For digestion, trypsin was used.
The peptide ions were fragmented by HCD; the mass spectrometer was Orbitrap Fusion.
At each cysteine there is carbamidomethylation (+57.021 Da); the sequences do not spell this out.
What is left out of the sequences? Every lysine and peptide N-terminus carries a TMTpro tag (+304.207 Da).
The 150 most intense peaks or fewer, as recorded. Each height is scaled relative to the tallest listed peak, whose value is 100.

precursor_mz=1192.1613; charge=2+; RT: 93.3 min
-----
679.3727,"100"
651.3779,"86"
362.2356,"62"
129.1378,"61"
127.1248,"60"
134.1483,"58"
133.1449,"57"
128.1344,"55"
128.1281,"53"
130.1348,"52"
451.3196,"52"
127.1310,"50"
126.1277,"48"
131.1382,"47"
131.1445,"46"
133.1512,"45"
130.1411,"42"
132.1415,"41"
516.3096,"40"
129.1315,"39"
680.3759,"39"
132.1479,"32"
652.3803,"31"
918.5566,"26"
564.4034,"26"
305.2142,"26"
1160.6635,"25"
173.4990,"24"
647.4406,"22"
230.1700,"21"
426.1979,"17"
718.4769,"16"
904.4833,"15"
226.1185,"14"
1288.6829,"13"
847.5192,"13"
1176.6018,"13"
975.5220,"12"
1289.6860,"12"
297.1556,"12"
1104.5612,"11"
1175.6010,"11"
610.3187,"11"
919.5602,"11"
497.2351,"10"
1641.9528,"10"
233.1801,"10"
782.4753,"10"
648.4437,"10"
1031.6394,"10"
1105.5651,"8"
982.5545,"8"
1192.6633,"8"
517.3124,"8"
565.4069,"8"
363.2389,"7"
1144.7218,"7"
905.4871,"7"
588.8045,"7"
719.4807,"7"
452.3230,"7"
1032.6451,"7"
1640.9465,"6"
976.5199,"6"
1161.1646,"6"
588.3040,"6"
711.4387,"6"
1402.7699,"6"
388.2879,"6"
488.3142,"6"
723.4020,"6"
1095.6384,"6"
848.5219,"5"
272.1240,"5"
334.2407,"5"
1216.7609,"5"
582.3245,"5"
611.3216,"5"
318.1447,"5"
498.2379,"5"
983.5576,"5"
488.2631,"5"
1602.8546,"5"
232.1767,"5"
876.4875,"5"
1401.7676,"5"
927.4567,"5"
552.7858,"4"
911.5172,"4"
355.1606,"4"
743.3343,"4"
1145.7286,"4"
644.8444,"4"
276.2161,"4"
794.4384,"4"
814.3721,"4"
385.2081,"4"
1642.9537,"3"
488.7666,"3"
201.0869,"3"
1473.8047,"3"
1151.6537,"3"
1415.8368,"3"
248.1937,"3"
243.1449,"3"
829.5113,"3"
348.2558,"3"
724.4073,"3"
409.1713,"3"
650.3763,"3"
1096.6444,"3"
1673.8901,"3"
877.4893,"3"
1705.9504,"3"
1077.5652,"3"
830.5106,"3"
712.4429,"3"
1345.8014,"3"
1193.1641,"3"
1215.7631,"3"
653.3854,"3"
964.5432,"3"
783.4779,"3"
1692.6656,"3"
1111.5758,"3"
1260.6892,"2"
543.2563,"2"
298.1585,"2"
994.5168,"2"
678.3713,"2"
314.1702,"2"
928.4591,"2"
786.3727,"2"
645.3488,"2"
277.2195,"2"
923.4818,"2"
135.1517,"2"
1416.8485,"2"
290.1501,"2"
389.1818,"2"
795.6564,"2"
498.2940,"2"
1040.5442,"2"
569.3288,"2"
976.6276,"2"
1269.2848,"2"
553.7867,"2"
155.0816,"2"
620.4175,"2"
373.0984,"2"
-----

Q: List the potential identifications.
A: GPGYPQAEALLAEAM(ox)LK
Est. probability: 99%
Could also be: nothing close

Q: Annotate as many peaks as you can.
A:
451.3196 → y(1)
564.4034 → y(2)
711.4387 → y(3)
782.4753 → y(4)
911.5172 → y(5)
982.5545 → y(6)
1095.6384 → y(7)
362.2356 → b(1)
516.3096 → b(3)
679.3727 → b(4)
904.4833 → b(6)
975.5220 → b(7)
1104.5612 → b(8)
1175.6010 → b(9)
1288.6829 → b(10)
1401.7676 → b(11)
647.4406 → y(3)-CH4SO
718.4769 → y(4)-CH4SO
847.5192 → y(5)-CH4SO
918.5566 → y(6)-CH4SO
964.5432 → y(6)-H2O
1031.6394 → y(7)-CH4SO
1144.7218 → y(8)-CH4SO
1215.7631 → y(9)-CH4SO
1415.8368 → y(11)-CH4SO
1640.9465 → y(13)-CH4SO
498.2940 → b(3)-H2O
334.2407 → a(1)
488.3142 → a(3)
651.3779 → a(4)
876.4875 → a(6)
1260.6892 → a(10)
155.0816 → internal PG
201.0869 → internal AE
226.1185 → internal PQ
272.1240 → internal AEA
297.1556 → internal PQA
314.1702 → internal EAL
318.1447 → internal PGY
385.2081 → internal AEAL
389.1818 → internal YPQ
426.1979 → internal PQAE
497.2351 → internal PQAEA
543.2563 → internal PGYPQ
610.3187 → internal PQAEAL
305.2142 → whole tag
126.1277 → tag reporter
127.1248 → tag reporter
127.1310 → tag reporter
128.1281 → tag reporter
128.1344 → tag reporter
129.1315 → tag reporter
129.1378 → tag reporter
130.1348 → tag reporter
130.1411 → tag reporter
131.1382 → tag reporter
131.1445 → tag reporter
132.1415 → tag reporter
132.1479 → tag reporter
133.1449 → tag reporter
133.1512 → tag reporter
134.1483 → tag reporter
135.1517 → tag reporter
298.1585 → internal PQA iso1
363.2389 → b(1) iso1
452.3230 → y(1) iso1
498.2379 → internal PQAEA iso1
517.3124 → b(3) iso1
565.4069 → y(2) iso1
611.3216 → internal PQAEAL iso1
648.4437 → y(3)-CH4SO iso1
652.3803 → a(4) iso1
653.3854 → a(4) iso2
680.3759 → b(4) iso1
712.4429 → y(3) iso1
719.4807 → y(4)-CH4SO iso1
783.4779 → y(4) iso1
848.5219 → y(5)-CH4SO iso1
877.4893 → a(6) iso1
905.4871 → b(6) iso1
919.5602 → y(6)-CH4SO iso1
976.5199 → b(7) iso1
983.5576 → y(6) iso1
1032.6451 → y(7)-CH4SO iso1
1096.6444 → y(7) iso1
1105.5651 → b(8) iso1
1145.7286 → y(8)-CH4SO iso1
1176.6018 → b(9) iso1
1289.6860 → b(10) iso1
1402.7699 → b(11) iso1
1416.8485 → y(11)-CH4SO iso1
1641.9528 → y(13)-CH4SO iso1
1642.9537 → y(13)-CH4SO iso2

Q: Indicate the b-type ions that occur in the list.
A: b1, b3, b4, b6, b7, b8, b9, b10 and b11.

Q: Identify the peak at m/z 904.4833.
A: The ion at m/z 904.4833 is b(6), corresponding to the first 6 residues (GPGYPQ), charge 1+.

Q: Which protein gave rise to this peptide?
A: Endophilin-A1 (Sh3gl2, O35179), residues 83 to 99.

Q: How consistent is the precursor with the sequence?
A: From the calculated m/z, 1192.1630, an error of -1.4 ppm follows.